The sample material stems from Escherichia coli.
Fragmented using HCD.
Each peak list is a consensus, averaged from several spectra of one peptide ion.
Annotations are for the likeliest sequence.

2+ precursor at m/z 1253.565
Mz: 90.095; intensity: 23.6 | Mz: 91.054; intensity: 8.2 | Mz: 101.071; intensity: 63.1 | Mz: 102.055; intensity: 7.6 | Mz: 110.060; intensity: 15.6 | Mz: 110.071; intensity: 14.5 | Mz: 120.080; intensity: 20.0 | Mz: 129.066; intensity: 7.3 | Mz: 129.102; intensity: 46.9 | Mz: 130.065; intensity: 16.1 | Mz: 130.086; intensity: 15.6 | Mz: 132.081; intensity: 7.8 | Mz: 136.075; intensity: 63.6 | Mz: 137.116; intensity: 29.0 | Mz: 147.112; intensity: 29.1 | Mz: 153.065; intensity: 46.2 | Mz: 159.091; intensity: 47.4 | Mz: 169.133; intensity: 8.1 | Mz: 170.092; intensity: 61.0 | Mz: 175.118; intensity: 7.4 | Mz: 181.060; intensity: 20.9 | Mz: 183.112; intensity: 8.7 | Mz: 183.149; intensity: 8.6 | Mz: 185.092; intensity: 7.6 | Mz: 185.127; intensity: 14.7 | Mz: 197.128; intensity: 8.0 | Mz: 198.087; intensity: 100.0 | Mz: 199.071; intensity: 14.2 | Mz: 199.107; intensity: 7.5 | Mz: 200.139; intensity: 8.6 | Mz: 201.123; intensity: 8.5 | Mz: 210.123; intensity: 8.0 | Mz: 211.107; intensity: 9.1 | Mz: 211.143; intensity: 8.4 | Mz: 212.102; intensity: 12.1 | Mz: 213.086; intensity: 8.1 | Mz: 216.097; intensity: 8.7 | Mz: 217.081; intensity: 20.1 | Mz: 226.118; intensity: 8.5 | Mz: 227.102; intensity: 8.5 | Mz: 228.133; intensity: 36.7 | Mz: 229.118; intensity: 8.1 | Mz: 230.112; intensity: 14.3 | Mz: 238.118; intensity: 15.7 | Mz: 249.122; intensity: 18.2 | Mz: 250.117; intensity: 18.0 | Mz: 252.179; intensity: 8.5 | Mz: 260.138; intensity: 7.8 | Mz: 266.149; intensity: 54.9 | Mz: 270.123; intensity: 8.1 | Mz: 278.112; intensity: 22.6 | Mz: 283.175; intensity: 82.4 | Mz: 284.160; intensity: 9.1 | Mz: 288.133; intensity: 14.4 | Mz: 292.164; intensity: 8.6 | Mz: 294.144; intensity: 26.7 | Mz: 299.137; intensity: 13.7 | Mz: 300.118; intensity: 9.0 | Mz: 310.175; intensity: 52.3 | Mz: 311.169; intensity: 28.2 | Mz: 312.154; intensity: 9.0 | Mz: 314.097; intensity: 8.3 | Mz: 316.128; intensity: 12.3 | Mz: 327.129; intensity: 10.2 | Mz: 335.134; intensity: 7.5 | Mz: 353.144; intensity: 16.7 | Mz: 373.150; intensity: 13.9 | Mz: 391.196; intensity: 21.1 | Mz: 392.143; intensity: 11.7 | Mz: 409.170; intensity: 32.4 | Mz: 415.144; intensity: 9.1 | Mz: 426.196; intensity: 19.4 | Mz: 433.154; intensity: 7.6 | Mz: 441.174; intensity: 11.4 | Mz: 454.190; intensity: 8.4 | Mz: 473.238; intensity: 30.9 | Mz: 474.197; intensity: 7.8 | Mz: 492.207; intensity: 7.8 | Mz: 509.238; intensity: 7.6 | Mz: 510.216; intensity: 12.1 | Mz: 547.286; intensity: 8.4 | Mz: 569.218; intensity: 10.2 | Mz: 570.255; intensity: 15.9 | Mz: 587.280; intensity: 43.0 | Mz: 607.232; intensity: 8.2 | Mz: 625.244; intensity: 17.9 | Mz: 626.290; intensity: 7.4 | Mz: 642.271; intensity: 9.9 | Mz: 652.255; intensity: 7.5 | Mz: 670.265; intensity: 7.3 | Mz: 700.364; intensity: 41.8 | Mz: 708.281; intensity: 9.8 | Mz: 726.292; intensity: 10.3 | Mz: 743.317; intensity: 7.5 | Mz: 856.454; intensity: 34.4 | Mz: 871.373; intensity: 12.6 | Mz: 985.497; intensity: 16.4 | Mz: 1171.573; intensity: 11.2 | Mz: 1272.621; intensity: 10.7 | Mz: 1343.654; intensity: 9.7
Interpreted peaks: [(147.112, "y1"), (310.175, "y2"), (473.238, "y3"), (587.280, "y4"), (700.364, "y5"), (856.454, "y7"), (985.497, "y8"), (1171.573, "y9"), (1272.621, "y10"), (1343.654, "y11"), (129.102, "y1-H2O"), (130.086, "y1-NH3"), (292.164, "y2-H2O"), (570.255, "y4-NH3"), (373.150, "WEG internal"), (391.196, "LNY internal"), (433.154, "DTDT internal"), (441.174, "NYY internal"), (474.197, "TWEG internal"), (101.071, "Q immonium"), (102.055, "E immonium"), (136.075, "Y immonium"), (159.091, "W immonium")]
First choice: [Carboxymethyl]-MNIDTDTQWATWEGVLNYYK [0.99]
Mods: carboxymethylation on the N-terminus; Elemental formula: C113H160N26O37S; Monoisotopic mass: 2505.1158 Da; Matched intensity: 33%; Cleavages seen: 10 of 19; Source protein: Fructose-bisphosphate aldolase class 2 (fbaA, P0AB71); Position in protein: 286-305; Taxon: Escherichia coli; Residues the ladder does not order: M1-W9, G14-V15